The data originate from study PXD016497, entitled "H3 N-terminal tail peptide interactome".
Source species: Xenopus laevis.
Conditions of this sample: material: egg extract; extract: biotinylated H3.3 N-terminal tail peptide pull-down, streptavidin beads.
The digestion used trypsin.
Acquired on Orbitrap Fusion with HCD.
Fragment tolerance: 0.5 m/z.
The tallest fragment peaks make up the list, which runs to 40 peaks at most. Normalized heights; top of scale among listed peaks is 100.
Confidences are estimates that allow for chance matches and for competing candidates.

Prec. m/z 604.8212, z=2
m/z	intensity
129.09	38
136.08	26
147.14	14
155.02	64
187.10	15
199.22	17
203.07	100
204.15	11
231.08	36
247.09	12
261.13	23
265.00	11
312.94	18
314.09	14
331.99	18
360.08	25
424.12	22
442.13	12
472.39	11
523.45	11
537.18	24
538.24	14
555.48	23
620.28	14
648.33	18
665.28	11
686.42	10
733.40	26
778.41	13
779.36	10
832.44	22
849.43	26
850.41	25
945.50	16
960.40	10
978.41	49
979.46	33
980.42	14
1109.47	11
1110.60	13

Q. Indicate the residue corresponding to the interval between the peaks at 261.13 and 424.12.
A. For a gap of 162.99, the match is tyrosine (Y), with residue mass 163.06.

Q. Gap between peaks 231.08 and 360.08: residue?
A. The gap is 129.00, which matches glutamate (E), residue mass 129.04.

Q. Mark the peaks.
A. 147.14 = y1, 261.13 = y2, 424.12 = y3, 537.18 = y4, 665.28 = y5, 778.41 = y6, 849.43 = y7, 978.41 = y8, 1109.47 = y9, 555.48 = y9²⁺, 231.08 = b2, 360.08 = b3, 129.09 = y1-H2O, 648.33 = y5-NH3, 832.44 = y7-NH3, 203.07 = a2, 331.99 = a3, 136.08 = imm(Y), 979.46 = y8 iso1

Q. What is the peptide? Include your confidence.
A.
* VMEALQLYNK	near certain, 99%